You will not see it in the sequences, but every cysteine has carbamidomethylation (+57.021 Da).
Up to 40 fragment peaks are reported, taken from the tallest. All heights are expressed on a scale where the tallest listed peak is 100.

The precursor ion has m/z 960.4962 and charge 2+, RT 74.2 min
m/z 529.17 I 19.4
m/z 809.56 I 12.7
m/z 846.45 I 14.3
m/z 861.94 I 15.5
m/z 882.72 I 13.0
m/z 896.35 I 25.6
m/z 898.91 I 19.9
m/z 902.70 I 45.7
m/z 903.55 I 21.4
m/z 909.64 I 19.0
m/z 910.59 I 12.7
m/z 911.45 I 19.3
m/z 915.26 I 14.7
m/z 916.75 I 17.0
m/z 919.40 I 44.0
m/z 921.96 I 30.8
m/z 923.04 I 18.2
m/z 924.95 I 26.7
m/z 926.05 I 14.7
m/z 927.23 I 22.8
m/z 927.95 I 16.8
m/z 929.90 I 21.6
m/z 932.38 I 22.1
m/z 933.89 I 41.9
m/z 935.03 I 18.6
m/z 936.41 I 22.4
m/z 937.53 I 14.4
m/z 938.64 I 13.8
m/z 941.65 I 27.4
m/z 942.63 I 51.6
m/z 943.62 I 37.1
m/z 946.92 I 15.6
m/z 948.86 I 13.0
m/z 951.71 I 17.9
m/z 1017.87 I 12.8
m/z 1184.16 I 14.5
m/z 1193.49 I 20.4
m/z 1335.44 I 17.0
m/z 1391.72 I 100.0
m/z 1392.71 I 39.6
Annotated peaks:
* 1391.72 = y13
* 1392.71 = y13 M+1
* 1193.49 = y11
* 529.17 = b5
* 951.71 = p-H2O²⁺
* 846.45 = y16²⁺
Potential peptides:
* IDTAQPTPDYAAAVAFLR (toss-up, 60%)
Precursor neutral mass: 1918.978 Da

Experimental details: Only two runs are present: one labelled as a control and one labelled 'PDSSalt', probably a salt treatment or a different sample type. Proteolysis: trypsin. Fragmentation was carried out by CID. Fragment tolerance: 0.5 m/z.